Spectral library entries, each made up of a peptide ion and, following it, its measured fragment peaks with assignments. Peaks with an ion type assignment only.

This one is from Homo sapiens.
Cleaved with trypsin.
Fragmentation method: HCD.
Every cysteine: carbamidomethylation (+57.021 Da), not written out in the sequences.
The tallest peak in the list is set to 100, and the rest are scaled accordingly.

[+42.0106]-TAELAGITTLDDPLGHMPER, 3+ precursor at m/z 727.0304
116.071 8 a1
175.119 11 y1
187.108 12 a2
197.092 100 b2-18
215.103 10 b2
215.139 13 internal IT
242.150 7 internal LAG
326.135 99 b3-18
344.145 14 b3
401.214 40 y3
439.219 43 b4-18
468.741 20 y8^2
526.256 11 y9^2
532.256 23 y4
567.278 21 b6-18
640.307 8 y11^2
669.315 11 y5
690.830 18 y12^2
741.357 44 y13^2
797.904 10 y14^2
826.409 45 y15^2
826.910 53 y15^2 M+1
861.928 34 y16^2
862.428 45 y16^2 M+1
918.469 12 y17^2
918.969 16 y17^2 M+1
936.472 89 y8
982.991 9 y18^2
983.490 14 y18^2 M+1
1051.500 27 y9
1166.525 29 y10
1279.618 14 y11
1380.661 11 y12
Confidence in the match: 0.99